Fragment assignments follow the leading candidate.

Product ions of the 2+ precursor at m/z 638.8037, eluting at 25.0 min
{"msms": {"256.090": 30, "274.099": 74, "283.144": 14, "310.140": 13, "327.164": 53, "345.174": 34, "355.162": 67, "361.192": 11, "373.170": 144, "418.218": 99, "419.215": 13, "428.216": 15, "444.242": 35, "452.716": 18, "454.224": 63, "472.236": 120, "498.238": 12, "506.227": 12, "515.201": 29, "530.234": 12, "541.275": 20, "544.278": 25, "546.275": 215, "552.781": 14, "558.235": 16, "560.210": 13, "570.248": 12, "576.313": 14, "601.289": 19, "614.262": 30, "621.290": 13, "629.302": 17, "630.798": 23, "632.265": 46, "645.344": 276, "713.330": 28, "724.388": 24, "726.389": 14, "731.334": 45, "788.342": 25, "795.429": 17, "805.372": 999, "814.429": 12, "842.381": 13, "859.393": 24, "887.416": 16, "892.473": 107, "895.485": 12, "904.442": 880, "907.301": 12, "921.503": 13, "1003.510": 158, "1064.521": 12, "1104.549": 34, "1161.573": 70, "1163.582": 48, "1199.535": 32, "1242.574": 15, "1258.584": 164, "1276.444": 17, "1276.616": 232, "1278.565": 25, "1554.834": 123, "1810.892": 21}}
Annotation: 361.192 y_2, 418.218 y_3, 546.275 y_4, 645.344 y_5, 805.372 y_6, 904.442 y_7, 452.716 y_7++, 1003.510 y_8, 1104.549 y_9, 552.781 y_9++, 274.099 b_3, 373.170 b_4, 472.236 b_5, 632.265 b_6, 731.334 b_7, 859.393 b_8, 788.342 y_6-NH3, 887.416 y_7-NH3, 601.289 y_10-H2O++, 256.090 b_3-H2O, 355.162 b_4-H2O, 454.224 b_5-H2O, 614.262 b_6-H2O, 713.330 b_7-H2O, 345.174 a_4, 444.242 a_5
Hits:
1. GDTVVC[Carbamidomethyl]VQGWR (prob. 98%)
Modifications: carbamidomethylation on C6
Molecular formula: C54H85N17O17S
Calculated mass: 1275.6030 Da
Matched intensity: 73%
Bonds covered: 8 of 10
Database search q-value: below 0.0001
Protein match: Pyruvate kinase (PDIGIT_LOCUS9029, A0A9W4UGU4)
Position in protein: 493-503
Measured neutral mass: 1275.593 Da
Residues whose order the peaks leave open: G1-D2, W10-R11
Another precursor seems to contribute: NPGDPAFSELTK (2+, m/z 638.31): 724.388 y_6, 892.473 y_8, 1064.521 y_10, 1161.573 y_11

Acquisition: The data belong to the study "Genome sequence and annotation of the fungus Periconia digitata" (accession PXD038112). Species: Periconia digitata. Sample details: strain: Y3 (CNCM I-4278); material: mycelium. Proteolytic enzyme: trypsin. Analysis was carried out on timsTOF Pro.